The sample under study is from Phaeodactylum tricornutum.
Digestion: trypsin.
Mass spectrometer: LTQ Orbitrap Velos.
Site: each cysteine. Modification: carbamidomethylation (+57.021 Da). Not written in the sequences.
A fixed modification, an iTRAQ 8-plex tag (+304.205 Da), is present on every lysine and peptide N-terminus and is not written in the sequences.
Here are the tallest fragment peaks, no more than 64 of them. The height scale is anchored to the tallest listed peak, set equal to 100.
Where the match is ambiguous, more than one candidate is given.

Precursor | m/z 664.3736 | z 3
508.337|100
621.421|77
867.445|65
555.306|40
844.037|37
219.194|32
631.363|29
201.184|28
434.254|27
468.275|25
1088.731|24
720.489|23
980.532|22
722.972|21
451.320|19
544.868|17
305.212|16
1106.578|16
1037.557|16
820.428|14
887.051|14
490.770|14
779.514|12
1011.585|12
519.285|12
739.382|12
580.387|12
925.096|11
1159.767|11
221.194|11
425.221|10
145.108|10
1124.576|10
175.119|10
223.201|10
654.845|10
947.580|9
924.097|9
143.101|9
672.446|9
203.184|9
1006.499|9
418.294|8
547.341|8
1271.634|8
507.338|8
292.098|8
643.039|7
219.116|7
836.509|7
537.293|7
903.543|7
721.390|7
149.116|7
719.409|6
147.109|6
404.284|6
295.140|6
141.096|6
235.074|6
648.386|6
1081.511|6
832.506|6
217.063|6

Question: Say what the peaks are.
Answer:
ion	m/z
y1	451.320
y2	508.337
y3	621.421
y4	720.489
y7	1011.585
b1	468.275
b2	555.306
b4	739.382
b5	867.445
b6	980.532
b7	1037.557
b8	1124.576
b9	1271.634
y7-CH4SO	947.580
b2-H2O	537.293
b4-H2O	721.390
b8-H2O	1106.578
parent-CH4SO^3+	643.039
int. SM[Oxidation]-H2O	217.063
int. SM[Oxidation]	235.074
intact tag	305.212

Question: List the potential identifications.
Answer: YSPSQIGSM[Oxidation]VLGK
Est. probability: 0.99

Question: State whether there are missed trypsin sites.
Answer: No missed sites.